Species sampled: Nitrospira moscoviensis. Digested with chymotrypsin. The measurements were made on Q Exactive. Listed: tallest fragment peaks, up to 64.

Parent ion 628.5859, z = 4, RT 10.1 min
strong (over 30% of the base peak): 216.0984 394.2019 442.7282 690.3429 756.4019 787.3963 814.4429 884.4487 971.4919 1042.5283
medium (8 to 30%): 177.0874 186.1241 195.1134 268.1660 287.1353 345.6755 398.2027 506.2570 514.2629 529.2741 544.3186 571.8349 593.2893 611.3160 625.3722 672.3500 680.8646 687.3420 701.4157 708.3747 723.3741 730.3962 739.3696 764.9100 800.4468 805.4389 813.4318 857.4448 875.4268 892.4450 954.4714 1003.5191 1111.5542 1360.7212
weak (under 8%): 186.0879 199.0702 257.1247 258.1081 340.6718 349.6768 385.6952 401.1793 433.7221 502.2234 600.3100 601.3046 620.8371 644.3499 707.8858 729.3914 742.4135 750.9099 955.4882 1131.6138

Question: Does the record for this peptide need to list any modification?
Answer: None.

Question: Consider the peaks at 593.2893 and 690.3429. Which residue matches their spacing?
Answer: Gap of 97.0536 observed, consistent with residue mass 97.0528 for proline (P).

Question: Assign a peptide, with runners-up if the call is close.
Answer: VSRADASTSKKTGAPAVPPPSGSGKSA
P(correct): 0.99
Next best: nothing close

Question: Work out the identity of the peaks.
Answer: 177.09 is y2, 186.12 is internal-GK, 195.11 is internal-PP, 258.11 is internal-ADA, 268.17 is internal-PAV, 345.68 is y8²⁺, 385.70 is b8-H2O²⁺, 394.20 is y9²⁺, 433.72 is y10-H2O²⁺, 442.73 is y10²⁺, 506.26 is y6, 514.26 is internal-PSGSGK, 529.27 is b5, 593.29 is y7, 600.31 is b6, 672.35 is b14-NH3²⁺, 680.86 is b14²⁺, 687.34 is b7, 690.34 is y8, 729.39 is b15²⁺, 756.40 is b16-NH3²⁺, 764.91 is b16²⁺, 787.40 is y9, 805.44 is b17-H2O²⁺, 814.44 is b17²⁺, 875.43 is b9, 884.45 is y10, 1003.52 is b10, 1131.61 is b11, 1360.72 is b14

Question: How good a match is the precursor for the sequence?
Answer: From the calculated m/z, 628.5845, an error of +2.2 ppm follows.

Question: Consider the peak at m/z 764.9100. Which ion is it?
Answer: m/z 764.9100, ion b16²⁺, the first 16 residues (VSRADASTSKKTGAPA), charge 2+.

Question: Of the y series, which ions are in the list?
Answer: y2, y6, y7, y8, y9 and y10.

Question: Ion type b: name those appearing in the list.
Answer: b5, b6, b7, b9, b10, b11, b14, b15, b16 and b17.